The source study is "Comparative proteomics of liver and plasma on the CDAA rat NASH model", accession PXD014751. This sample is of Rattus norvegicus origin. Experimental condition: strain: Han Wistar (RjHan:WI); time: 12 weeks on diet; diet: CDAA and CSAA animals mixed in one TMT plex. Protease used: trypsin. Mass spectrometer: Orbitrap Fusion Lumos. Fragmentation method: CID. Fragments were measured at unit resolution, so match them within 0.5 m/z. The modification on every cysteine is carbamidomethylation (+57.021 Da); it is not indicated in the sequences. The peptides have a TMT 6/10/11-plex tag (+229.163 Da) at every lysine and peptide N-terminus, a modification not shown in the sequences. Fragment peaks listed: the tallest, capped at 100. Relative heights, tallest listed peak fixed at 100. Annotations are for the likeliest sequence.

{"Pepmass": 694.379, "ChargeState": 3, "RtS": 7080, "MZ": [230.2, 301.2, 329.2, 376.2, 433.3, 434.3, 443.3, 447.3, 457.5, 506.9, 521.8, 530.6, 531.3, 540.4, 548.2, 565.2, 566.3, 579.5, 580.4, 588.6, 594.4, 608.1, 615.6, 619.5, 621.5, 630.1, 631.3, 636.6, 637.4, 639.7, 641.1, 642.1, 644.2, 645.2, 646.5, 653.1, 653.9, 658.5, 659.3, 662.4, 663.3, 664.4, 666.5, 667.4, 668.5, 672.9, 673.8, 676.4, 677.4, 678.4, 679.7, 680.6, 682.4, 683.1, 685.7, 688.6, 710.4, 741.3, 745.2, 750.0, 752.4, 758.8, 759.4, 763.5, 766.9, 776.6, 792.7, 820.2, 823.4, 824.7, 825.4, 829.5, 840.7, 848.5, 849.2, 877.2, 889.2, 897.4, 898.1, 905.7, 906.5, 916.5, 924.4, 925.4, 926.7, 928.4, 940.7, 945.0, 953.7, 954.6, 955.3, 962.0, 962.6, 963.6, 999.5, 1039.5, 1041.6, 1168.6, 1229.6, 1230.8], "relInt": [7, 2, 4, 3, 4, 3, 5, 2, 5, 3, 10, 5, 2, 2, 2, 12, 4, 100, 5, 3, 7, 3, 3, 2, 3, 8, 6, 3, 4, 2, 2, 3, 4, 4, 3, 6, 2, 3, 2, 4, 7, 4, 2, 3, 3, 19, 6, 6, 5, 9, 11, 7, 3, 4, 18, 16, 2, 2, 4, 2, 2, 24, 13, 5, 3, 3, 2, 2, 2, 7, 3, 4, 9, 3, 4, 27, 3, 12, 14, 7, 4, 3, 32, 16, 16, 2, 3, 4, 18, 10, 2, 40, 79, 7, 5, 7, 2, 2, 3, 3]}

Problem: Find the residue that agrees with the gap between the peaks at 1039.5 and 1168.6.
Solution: The interval measures 129.1 and matches glutamate (E), residue mass 129.0.

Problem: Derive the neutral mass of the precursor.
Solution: The calculation (m/z − 1.00728) × 3 returns 2080.115 Da.

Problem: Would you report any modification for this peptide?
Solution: No, nothing to report.

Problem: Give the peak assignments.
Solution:
y4 565.2
y6 823.4
y7 924.4
y8 1039.5
y9 1168.6
y13 2+ 877.2
b1 329.2
b3 443.3
b6 2+ 521.8
b7 2+ 579.5
b10 2+ 758.8
b11 2+ 840.7
b12 2+ 897.4
a1 301.2
b9-H2O 2+ or b9-NH3 2+ 685.7
precursor-H2O 3+ 688.6
y4 iso1 566.3
y7 iso1 925.4

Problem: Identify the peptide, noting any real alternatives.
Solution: VGGIKEDTEEYNLR
Chance of being right: 99%

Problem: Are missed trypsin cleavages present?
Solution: 1: after K5.